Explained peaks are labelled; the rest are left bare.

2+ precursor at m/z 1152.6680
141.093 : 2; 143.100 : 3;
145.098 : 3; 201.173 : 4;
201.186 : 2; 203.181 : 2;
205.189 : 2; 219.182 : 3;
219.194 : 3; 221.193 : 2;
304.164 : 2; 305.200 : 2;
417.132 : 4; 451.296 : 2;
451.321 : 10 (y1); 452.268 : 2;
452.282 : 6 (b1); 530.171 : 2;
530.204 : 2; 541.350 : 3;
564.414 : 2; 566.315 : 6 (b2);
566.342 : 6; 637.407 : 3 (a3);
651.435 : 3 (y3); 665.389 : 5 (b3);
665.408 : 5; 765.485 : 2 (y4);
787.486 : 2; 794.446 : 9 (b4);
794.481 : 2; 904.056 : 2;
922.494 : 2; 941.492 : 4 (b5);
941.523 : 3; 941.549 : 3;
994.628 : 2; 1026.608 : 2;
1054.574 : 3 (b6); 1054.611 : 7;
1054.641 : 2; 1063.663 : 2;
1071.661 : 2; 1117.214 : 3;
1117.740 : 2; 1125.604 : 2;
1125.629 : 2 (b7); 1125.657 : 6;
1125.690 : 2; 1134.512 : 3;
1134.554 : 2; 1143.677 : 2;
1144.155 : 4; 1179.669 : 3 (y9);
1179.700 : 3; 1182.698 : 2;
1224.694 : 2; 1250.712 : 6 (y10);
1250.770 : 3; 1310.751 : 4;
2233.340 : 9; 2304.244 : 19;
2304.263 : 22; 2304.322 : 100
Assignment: (+304.21)-FNVEFIAGGATQNSIK(+304.21) (99%)
Molecular formula: C90[13C]14H166N26[15N]2O30
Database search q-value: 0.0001
Measured neutral mass: 2303.321 Da
Residues whose order the peaks leave open: G8-Q12, S14-I15

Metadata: Sample: Arachis hypogaea. Conditions of this sample: run type: fraction series; material: shell; extract: high-pH reversed-phase peptide fraction; itraq channels: mixed treatment conditions. The protein sample was treated with trypsin for digestion. Instrument: TripleTOF 5600.